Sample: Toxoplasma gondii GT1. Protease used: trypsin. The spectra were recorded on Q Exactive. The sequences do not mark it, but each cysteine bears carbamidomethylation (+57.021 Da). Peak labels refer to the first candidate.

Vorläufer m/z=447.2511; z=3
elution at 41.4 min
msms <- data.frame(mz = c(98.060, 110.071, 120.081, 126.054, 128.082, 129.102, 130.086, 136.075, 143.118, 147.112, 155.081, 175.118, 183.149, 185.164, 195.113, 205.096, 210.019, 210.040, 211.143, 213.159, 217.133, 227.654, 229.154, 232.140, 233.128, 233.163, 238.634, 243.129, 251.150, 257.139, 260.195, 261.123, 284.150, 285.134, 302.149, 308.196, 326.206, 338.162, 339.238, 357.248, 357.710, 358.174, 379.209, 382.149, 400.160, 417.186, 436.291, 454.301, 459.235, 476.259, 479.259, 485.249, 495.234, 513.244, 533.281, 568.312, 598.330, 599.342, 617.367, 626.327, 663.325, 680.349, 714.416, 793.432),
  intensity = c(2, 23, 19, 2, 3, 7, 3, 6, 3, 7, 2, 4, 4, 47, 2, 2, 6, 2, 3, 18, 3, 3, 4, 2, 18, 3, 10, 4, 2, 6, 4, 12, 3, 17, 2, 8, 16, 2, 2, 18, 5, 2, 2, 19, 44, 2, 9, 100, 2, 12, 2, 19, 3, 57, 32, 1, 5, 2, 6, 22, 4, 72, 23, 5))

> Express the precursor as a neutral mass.
It comes to 1338.731 Da, via (m/z − 1.00728) × 3.

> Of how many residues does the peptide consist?
Peptide length = 11 residues.

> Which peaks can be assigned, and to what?
147.112 -> y1 +K, 260.195 -> y2 +L, 357.248 -> y3 +P, 454.301 -> y4 +P, 227.654 -> y4^2, 617.367 -> y5 +Y, 714.416 -> y6 +P, 357.710 -> y6^2, 285.134 -> b2 +HF, 400.160 -> b3 +D, 513.244 -> b4 +I, 626.327 -> b5 +L, 129.102 -> y1-H2O, 130.086 -> y1-NH3, 339.238 -> y3-H2O, 436.291 -> y4-H2O, 382.149 -> b3-H2O, 495.234 -> b4-H2O, 257.139 -> a2, 485.249 -> a4, 598.330 -> a5, 183.149 -> int. LP-CO, 195.113 -> int. PP, 211.143 -> int. LP, 233.128 -> int. PY-CO, 261.123 -> int. PY, 308.196 -> int. PPL, 358.174 -> int. PYP, 568.312 -> int. PYPPL, 110.071 -> imm(H), 120.081 -> imm(F), 136.075 -> imm(Y)

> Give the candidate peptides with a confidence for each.
* HFDILPYPPLK (99%)
Apparently also in the isolation window: VLFGPFGR [z=2] - 175.118 -> y1, 213.159 -> b2, 232.140 -> y2, 379.209 -> y3, 476.259 -> y4, 533.281 -> y5, 680.349 -> y6, 793.432 -> y7